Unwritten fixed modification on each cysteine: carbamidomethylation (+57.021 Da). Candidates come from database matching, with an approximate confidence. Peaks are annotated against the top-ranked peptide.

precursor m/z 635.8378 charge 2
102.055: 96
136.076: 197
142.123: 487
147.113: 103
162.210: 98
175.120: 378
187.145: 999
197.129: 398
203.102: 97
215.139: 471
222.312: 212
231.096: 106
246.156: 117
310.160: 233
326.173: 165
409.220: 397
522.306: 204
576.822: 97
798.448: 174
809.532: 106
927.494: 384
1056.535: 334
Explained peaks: 175.120 = y1+ +R, 246.156 = y2+ +A, 409.220 = y3+ +Y, 522.306 = y4+ +L, 798.448 = y6+ +YL, 927.494 = y7+ +E, 1056.535 = y8+ +E, 215.139 = b2+ +IT, 197.129 = b2-H2O+, 326.173 = b3-H2O+, 187.145 = a2+, 203.102 = TE-CO internal, 231.096 = TE internal, 102.055 = imm. E, 136.076 = imm. Y
Likeliest peptide: ITEEYLLYAR
Confidence: very strong, 99%
Theoretical neutral mass: 1269.6605 Da; Matched intensity: 77%; Backbone bonds with an ion: 7 of 9; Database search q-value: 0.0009; Order not shown by the fragments: I1-T2, Y5-L6

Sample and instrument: Sample from Sordaria macrospora. Proximity labeling (BioID) with a smaller miniTurboID biotin ligase was tested in the filamentous fungus Sordaria macrospora, using the STRIPAK interactor SCI1 as bait. Strains expressing SCI1-TurboID, SCI1-miniTurboID (complementing a sci1 deletion) or free TurboID (control) were grown in three biological replicates, and biotinylated proteins were enriched and identified by label-free LC-MS. The sample: material: mycelium, biotin affinity-enriched proteins; medium: Biomalt maize medium. Digested with trypsin. Mass spectrometer used: Q Exactive HF. Charge deconvolution was applied to those fragments whose charge was readable.